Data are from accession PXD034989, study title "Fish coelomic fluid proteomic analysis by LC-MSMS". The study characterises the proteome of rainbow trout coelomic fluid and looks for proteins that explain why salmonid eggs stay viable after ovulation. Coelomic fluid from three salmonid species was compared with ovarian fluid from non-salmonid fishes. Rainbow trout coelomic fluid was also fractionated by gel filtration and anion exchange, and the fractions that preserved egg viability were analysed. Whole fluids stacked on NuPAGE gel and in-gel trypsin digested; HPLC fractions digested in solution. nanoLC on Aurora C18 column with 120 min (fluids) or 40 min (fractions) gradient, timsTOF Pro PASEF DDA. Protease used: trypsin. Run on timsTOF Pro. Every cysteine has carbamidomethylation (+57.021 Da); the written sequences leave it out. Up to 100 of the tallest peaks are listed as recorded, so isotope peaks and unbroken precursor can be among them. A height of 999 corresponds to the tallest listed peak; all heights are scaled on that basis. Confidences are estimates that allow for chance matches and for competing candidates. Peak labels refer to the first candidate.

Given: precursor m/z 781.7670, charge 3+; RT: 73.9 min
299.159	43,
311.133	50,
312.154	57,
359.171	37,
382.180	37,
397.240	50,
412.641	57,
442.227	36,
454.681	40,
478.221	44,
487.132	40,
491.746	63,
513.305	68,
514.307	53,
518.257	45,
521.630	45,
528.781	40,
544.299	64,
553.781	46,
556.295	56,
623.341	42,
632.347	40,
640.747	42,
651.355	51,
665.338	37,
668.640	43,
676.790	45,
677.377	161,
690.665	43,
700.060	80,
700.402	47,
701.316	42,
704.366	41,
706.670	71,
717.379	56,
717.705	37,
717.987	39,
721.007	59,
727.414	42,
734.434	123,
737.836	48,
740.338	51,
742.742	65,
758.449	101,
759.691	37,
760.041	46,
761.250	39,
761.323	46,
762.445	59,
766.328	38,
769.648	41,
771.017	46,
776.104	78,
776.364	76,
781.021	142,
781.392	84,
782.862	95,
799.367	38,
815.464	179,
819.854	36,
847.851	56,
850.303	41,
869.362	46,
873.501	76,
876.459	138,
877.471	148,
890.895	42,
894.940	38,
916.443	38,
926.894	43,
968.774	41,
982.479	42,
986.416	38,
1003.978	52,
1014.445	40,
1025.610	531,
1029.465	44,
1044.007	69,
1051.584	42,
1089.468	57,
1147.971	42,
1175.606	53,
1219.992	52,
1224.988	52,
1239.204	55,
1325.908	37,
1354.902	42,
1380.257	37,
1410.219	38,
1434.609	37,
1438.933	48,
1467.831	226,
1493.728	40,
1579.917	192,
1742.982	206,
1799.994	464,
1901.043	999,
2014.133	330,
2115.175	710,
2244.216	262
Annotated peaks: 758.449 is y7 | 815.464 is y8 | 1025.610 is y10 | 513.305 is y10(2+) | 677.377 is y13(2+) | 1579.917 is y15 | 1742.982 is y16 | 1799.994 is y17 | 1901.043 is y18 | 2014.133 is y19 | 2115.175 is y20 | 2244.216 is y21 | 544.299 is b5 | 877.471 is b8 | 312.154 is b3-H2O | 442.227 is internal IEAQ
Proposed peptide: VETITGYLIEAQPLGGSRPTIK
Estimated confidence: 99%
Calculated mass: 2342.2846 Da
Mass error: -2.3 ppm
Share of listed intensity explained: 50%
Protein: Fibronectin (FN1, A0A673Z724)
Residues: 1942-1963
Residues whose order the peaks leave open: E10-Q12, P13-L14, G16-K22